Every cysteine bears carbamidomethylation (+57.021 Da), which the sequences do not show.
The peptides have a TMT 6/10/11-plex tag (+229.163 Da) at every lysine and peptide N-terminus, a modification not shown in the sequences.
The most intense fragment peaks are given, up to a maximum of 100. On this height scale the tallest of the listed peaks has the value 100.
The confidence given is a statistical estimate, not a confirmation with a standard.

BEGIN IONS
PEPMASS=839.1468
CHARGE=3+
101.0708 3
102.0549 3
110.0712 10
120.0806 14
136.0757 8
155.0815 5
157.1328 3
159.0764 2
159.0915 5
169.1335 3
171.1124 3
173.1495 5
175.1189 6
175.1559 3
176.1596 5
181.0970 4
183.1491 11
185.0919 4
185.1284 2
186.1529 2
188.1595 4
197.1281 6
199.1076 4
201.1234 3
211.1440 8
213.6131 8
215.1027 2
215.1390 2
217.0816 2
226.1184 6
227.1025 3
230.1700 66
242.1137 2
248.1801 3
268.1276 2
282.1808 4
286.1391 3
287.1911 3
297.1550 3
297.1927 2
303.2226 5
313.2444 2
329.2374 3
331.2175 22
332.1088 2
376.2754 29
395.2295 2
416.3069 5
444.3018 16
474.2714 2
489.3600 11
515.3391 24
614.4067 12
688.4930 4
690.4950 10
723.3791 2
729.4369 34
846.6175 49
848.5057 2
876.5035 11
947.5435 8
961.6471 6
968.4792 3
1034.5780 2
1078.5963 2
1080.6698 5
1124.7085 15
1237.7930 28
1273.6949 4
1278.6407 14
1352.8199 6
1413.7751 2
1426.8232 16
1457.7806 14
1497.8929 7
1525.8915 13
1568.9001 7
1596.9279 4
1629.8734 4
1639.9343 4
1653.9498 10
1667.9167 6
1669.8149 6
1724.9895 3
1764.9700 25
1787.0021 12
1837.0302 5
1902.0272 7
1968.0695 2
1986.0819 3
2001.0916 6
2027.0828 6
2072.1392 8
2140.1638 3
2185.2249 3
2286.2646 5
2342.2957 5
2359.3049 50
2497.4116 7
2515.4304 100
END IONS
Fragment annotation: {"precursor": 2515.4304, "intact tag": 230.1700, "y3": 846.6175, "b5": 729.4369, "y1": 376.2754, "y6": 1237.7930, "b3": 515.3391, "b1": 331.2175, "b2": 444.3018, "y5": 1124.7085, "immonium F": 120.0806, "b10": 1278.6407, "b4": 614.4067, "y11": 1787.0021, "b6": 876.5035, "y2": 489.3600, "immonium Y": 136.0757, "y14": 2072.1392, "b7": 947.5435, "y9": 1568.9001, "y12": 1902.0272, "y7": 1352.8199, "b13": 1669.8149, "y13": 2001.0916, "b14": 2027.0828, "y4": 961.6471, "a1": 303.2226, "a2": 416.3069, "y10": 1639.9343, "y15": 2185.2249, "internal AV": 171.1124, "immonium E": 102.0549, "internal IA-CO": 157.1328, "internal AVD": 286.1391, "b15": 2140.1638, "internal SE": 217.0816, "a6": 848.5057, "b8": 1034.5780, "internal IA": 185.1284, "internal SED": 332.1088, "internal VD": 215.1027, "internal AS": 159.0764}
ID: TIAVDFASEDIYDKIK (confident, 99%)
Mass error: -0.2 ppm; Cleavages seen: 15 of 15; Protein: Very-long-chain 3-oxoacyl-CoA reductase (HSD17B12, Q53GQ0); Position in protein: 104-119; Species: Homo sapiens

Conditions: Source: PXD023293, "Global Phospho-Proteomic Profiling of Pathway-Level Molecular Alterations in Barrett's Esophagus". Source species: Homo sapiens. Sample conditions: material: esophageal biopsy; multiplexed: Barrett's esophagus, paired adjacent normal and non-Barrett's control biopsies. Digestion protease: trypsin. MS/MS acquired on Q Exactive HF-X. Fragment peaks have been charge-reduced to 1+ wherever their charge could be determined.